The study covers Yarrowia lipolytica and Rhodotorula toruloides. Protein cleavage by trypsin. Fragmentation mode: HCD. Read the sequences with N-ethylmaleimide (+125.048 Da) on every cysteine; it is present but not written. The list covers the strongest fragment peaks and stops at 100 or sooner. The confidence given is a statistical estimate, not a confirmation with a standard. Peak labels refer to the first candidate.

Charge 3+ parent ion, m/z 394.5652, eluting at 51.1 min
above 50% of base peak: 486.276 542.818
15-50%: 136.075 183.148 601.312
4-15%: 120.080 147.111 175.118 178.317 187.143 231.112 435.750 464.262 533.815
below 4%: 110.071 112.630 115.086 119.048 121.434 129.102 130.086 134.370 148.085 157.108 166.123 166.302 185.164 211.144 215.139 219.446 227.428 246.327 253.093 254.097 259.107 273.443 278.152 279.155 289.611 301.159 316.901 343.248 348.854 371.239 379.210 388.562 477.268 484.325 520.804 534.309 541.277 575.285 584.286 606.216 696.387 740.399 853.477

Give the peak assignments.
y1-H2O 157.108, y1 175.118, a2 183.148, internal-IT-CO 187.143, b2 211.144, internal-IT 215.139, y5^2 301.159, internal-TLR 371.239, y6^2 379.210, prec-H2O^3 388.562, y7^2 435.750, y8-H2O^2 477.268, internal-ITLR 484.325, y8^2 486.276, y9-H2O^2 533.815, y9-NH3^2 534.309, y9^2 542.818, y5-NH3 584.286, y5 601.312, y7-NH3 853.477

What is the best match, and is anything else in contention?
PITLRPPMTR - 99%

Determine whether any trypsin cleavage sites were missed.
Missed cleavages: none.

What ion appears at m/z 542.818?
At m/z 542.818: y9^2, corresponding to the last 9 residues (ITLRPPMTR), charge 2+.

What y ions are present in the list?
y1, y5, y6, y7, y8 and y9.

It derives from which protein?
Large ribosomal subunit protein bL21m (RHTO0S_13e02498g, A0A061BA82, Rhodotorula toruloides), residues 199 to 208; it is shared, with other genes numbering 2.